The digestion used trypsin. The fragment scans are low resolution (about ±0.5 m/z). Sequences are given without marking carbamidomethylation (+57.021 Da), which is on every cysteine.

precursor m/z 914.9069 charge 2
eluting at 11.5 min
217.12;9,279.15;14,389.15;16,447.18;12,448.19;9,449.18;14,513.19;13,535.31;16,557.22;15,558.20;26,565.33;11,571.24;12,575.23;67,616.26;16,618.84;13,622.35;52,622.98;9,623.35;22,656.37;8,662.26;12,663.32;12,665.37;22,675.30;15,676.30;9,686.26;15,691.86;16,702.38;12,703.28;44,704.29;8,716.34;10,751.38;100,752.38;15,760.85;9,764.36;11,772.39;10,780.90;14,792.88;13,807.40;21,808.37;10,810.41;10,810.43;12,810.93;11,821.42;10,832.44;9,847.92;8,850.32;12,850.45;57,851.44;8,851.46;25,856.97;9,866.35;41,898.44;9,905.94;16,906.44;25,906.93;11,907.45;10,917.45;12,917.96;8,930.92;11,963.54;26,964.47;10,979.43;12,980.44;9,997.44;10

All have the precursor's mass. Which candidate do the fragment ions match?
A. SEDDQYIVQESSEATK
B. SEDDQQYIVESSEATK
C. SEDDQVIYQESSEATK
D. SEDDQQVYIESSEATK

Choice B, SEDDQQYIVESSEATK.

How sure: confident
Matched peaks:
217.12 → b2
447.18 → b4
535.31 → y5
557.22 → b5-H2O
558.20 → b5-NH3
575.23 → b5
622.35 → y6
675.30 → a6
686.26 → b6-NH3
691.86 → y12^2
703.28 → b6
704.29 → b6+i
751.38 → y7
752.38 → y7+i
832.44 → y8-H2O
850.45 → y8
851.44 → y8+i
866.35 → b7
905.94 → precursor-H2O^2
963.54 → y9
964.47 → y9+i
979.43 → b8
980.44 → b8+i